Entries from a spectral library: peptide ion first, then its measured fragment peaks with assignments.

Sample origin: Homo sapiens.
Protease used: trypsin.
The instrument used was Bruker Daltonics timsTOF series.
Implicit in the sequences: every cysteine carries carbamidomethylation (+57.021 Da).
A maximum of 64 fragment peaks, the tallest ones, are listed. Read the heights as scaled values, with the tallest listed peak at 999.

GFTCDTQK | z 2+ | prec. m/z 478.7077
253.060 50
259.146 55
262.088 29
298.143 42
299.027 33
326.642 62
333.083 50
345.120 50
352.655 60
357.646 66
367.661 58 = y_6-H2O²⁺
376.218 140 = y_3
376.666 89 = y_6²⁺
377.118 41
377.160 80
391.140 36
392.170 44
393.189 53
396.631 83
429.712 61
430.193 34
431.139 83
438.199 29
450.127 48
459.264 64
469.705 37 = prec-H2O²⁺
470.134 52
470.207 78
473.235 30 = y_4-H2O
491.242 200 = y_4
492.252 29
493.252 29
505.180 34
526.201 36
560.212 31
567.151 27
576.252 35
588.205 34
588.379 37
590.183 45
590.195 39
593.228 32
597.240 53
598.204 34
638.278 39
643.356 42
651.274 536 = y_5
665.233 37
682.258 31 = b_6
683.272 29
684.258 47
692.249 40
692.286 31
704.332 48
709.307 51
717.680 71
727.312 35
734.318 76 = y_6-H2O
740.402 39
752.318 999 = y_6
762.298 64
769.381 31
779.358 49
797.384 35
Confidence: almost certain